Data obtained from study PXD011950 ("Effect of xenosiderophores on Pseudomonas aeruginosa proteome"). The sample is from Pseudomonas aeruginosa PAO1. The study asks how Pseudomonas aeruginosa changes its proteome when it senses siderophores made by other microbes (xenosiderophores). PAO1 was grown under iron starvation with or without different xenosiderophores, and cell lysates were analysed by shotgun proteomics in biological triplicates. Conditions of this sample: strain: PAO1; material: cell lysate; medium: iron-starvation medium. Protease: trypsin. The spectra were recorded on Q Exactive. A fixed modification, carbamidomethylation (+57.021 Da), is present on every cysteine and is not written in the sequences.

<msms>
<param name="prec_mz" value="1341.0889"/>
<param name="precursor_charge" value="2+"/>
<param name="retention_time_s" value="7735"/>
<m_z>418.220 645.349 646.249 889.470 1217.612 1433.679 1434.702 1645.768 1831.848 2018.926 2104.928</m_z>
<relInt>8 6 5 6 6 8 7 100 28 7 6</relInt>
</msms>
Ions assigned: y3 = 418.220 | y5 = 645.349 | b6-H2O = 646.249 | y7 = 889.470 | y10 = 1217.612 | y12 = 1433.679 | y14 = 1645.768 | y15 = 1831.848 | y17 = 2104.928
Candidate sequences: {"EGDQFSWWPDSEQAEMLNLGWR": "90%"}
Chemical formula: C120H165N31O38S; Theoretical neutral mass: 2680.1653 Da; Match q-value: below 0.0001; Protein match: Catabolite repression control protein (crc, G3XDB0); Location: 197-218; Taxon: Pseudomonas aeruginosa; Order not fixed by the main ion series: E1-F5, S6-W7, P9-D10, S11-E12, Q13-E15, M16-L17, N18-L19, G20-R22